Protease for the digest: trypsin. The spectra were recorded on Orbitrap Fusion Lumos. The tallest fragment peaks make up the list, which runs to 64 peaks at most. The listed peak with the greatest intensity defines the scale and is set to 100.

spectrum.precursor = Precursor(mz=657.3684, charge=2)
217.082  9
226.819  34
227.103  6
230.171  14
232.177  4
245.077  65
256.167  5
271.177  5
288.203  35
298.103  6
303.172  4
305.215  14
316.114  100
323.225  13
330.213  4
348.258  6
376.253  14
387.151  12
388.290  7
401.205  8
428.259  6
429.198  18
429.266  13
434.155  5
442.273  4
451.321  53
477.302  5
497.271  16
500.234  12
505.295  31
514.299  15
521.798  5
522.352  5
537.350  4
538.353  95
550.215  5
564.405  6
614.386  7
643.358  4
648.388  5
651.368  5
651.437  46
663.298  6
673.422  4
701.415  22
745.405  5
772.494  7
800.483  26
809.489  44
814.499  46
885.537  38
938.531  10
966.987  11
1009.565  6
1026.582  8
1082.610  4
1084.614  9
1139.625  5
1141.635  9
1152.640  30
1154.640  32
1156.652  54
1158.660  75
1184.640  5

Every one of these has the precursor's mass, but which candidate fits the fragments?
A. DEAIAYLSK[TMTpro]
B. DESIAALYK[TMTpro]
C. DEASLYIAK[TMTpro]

Candidate A. Matched ions (b and y): 10 for A, 3 for B and 4 for C.

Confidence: high
What each peak is: b3 (316.114) | y2 (538.353) | b2 (245.077) | y1 (451.321) | y3 (651.437) | y4 (814.499) | y5 (885.537) | b4 (429.198) | tag ion (305.215) | b5 (500.234) | a2 (217.082) | a4 (401.205) | b6 (663.298) | b3-H2O (298.103) | int. AIA (256.167)